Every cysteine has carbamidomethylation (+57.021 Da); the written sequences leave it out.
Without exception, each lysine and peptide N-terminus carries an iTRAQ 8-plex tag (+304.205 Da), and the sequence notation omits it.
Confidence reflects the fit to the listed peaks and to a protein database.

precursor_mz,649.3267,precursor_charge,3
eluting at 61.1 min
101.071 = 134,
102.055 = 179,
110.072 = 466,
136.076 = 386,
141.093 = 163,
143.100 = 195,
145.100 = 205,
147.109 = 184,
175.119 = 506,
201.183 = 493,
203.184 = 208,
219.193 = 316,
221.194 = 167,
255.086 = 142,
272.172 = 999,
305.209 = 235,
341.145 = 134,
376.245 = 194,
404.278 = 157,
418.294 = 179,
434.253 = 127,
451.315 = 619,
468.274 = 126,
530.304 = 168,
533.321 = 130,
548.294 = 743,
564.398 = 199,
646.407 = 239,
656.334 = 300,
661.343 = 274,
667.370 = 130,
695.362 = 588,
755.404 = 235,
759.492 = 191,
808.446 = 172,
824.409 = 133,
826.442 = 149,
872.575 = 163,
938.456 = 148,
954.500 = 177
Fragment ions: {"y1": 175.119, "y4": 530.304, "y5": 661.343, "y6": 824.409, "y7": 938.456, "b1": 376.245, "b3": 548.294, "b4": 695.362, "b5": 808.446, "a4": 667.370, "Q immonium": 101.071, "E immonium": 102.055, "Y immonium": 136.076}
Best hit: AGDFLEANYMNLQR (99%)
Modified residues: only the fixed ones
Calculated monoisotopic mass: 1944.9671 Da
Backbone bonds with an ion: 9 of 13
Protein: Complement C3 (C3, P01024)
Position in protein: 1172-1185
Observed mass: 1944.958 Da
Residues the ladder does not order: G2-D3, E6-A7, N11-Q13

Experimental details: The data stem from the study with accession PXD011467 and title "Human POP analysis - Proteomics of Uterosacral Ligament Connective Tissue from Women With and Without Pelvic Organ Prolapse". The sample material stems from Homo sapiens. The sample was digested using trypsin. Tandem mass spectra were obtained on Q Exactive.